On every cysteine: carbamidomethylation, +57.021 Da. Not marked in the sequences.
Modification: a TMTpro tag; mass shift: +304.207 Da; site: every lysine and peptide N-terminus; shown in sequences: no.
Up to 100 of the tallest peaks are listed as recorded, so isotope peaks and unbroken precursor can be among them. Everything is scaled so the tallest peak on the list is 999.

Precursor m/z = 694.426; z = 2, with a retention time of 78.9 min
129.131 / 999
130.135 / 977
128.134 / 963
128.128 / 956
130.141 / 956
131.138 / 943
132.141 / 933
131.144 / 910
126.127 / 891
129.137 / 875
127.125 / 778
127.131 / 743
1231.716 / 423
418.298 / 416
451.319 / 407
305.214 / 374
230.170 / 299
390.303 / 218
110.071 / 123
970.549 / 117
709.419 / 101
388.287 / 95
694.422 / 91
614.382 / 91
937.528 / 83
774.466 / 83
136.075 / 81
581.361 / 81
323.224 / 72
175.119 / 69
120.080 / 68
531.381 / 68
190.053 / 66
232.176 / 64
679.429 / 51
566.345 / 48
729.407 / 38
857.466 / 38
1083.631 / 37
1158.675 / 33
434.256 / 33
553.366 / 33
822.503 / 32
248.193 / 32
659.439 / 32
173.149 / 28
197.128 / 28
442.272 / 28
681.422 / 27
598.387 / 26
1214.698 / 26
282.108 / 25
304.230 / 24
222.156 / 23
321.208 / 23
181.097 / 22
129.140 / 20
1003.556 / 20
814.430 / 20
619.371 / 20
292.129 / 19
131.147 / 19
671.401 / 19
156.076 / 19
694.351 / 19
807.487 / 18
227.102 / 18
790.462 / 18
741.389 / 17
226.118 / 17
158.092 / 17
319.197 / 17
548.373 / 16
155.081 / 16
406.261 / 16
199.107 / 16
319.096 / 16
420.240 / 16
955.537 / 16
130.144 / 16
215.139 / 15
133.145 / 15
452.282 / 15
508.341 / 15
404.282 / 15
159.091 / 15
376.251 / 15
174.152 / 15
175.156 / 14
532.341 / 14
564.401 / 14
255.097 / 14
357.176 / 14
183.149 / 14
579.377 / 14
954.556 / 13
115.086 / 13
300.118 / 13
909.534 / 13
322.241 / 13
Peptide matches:
#1 LLGEGYK 99%
Formula: C52[13C]14H108N10[15N]4O17
Protein match: Platelet-derived growth factor receptor beta (Pdgfrb, P05622)
Protein positions: 960-966
Taxon: Mus musculus
Neutral mass: 1386.837 Da
Annotation: y1 = 451.319 | y2 = 614.382 | y3 = 671.401 | y5 = 857.466 | y6 = 970.549 | b1 = 418.298 | b2 = 531.381 | b5 = 774.466 | b6 = 937.528 | a1 = 390.303 | a6 = 909.534 | precursor^2 = 694.422 | LGEG internal = 357.176 | immonium Y = 136.075 | whole tag = 305.214 | reporter ion = 126.127 | reporter ion = 127.125 | reporter ion = 127.131 | reporter ion = 128.128 | reporter ion = 128.134 | reporter ion = 129.131 | reporter ion = 129.137 | reporter ion = 129.140 | reporter ion = 130.135 | reporter ion = 130.141 | reporter ion = 130.144 | reporter ion = 131.138 | reporter ion = 131.144 | reporter ion = 131.147 | reporter ion = 132.141 | reporter ion = 133.145

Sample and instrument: The material is from Mus musculus. Sample details: material: chondrocytes; extract: total protein (unenriched); fraction: 02. Proteins were subjected to digestion with trypsin. Measured on Orbitrap Fusion Lumos.